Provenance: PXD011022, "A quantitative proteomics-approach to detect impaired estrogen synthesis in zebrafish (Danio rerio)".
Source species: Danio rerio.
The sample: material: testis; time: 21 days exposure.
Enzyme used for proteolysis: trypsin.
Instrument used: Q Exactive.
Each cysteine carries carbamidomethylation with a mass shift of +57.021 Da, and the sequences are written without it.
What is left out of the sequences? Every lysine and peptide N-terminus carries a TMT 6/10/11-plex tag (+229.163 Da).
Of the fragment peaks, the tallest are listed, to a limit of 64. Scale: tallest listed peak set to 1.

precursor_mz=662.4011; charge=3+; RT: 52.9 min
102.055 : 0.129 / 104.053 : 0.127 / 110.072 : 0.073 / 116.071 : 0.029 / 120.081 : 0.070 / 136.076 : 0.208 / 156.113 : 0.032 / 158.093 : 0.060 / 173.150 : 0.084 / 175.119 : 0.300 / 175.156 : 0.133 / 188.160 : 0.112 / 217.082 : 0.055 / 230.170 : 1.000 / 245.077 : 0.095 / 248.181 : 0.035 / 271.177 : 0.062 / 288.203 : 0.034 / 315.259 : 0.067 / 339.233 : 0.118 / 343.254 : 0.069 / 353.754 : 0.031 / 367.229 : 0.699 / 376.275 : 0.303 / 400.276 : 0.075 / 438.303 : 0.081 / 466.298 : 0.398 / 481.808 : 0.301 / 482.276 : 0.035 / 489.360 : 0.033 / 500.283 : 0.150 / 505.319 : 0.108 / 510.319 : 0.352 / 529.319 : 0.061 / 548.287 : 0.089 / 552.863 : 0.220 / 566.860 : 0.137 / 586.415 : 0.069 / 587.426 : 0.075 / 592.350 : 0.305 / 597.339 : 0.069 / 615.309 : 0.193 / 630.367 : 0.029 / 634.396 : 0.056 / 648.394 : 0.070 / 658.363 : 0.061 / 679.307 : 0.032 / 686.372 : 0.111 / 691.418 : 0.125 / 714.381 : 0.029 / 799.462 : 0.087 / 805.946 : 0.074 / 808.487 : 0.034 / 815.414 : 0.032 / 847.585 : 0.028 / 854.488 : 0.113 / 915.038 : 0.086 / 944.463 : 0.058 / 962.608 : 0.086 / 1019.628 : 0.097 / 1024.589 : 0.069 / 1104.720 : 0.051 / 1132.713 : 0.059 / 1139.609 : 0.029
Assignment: HLIYPLGCTVIIK - 0.50 / VEAERNIKEAVLR - 0.20
The fragments do not clearly separate these candidates.
Precursor neutral mass: 1984.181 Da
Ions assigned under the best match:
102.055 : 0.129 n/a / 104.053 : 0.127 n/a / 110.072 : 0.073 Imm-H / 116.071 : 0.029 n/a / 120.081 : 0.070 n/a / 136.076 : 0.208 Imm-Y / 156.113 : 0.032 n/a / 158.093 : 0.060 n/a / 173.150 : 0.084 n/a / 175.119 : 0.300 n/a / 175.156 : 0.133 n/a / 188.160 : 0.112 n/a / 217.082 : 0.055 n/a / 230.170 : 1.000 n/a / 245.077 : 0.095 n/a / 248.181 : 0.035 n/a / 271.177 : 0.062 n/a / 288.203 : 0.034 b3-H2O 2+ / 315.259 : 0.067 n/a / 339.233 : 0.118 a1 / 343.254 : 0.069 n/a / 353.754 : 0.031 n/a / 367.229 : 0.699 b1 / 376.275 : 0.303 y1 / 400.276 : 0.075 n/a / 438.303 : 0.081 n/a / 466.298 : 0.398 n/a / 481.808 : 0.301 y6 2+ / 482.276 : 0.035 n/a / 489.360 : 0.033 y2 / 500.283 : 0.150 n/a / 505.319 : 0.108 n/a / 510.319 : 0.352 y7 2+ / 529.319 : 0.061 n/a / 548.287 : 0.089 n/a / 552.863 : 0.220 n/a / 566.860 : 0.137 y8 2+ / 586.415 : 0.069 n/a / 587.426 : 0.075 n/a / 592.350 : 0.305 n/a / 597.339 : 0.069 n/a / 615.309 : 0.193 n/a / 630.367 : 0.029 n/a / 634.396 : 0.056 n/a / 648.394 : 0.070 n/a / 658.363 : 0.061 n/a / 679.307 : 0.032 n/a / 686.372 : 0.111 n/a / 691.418 : 0.125 n/a / 714.381 : 0.029 n/a / 799.462 : 0.087 n/a / 805.946 : 0.074 n/a / 808.487 : 0.034 n/a / 815.414 : 0.032 n/a / 847.585 : 0.028 n/a / 854.488 : 0.113 n/a / 915.038 : 0.086 n/a / 944.463 : 0.058 n/a / 962.608 : 0.086 y6 / 1019.628 : 0.097 y7 / 1024.589 : 0.069 n/a / 1104.720 : 0.051 n/a / 1132.713 : 0.059 y8 / 1139.609 : 0.029 n/a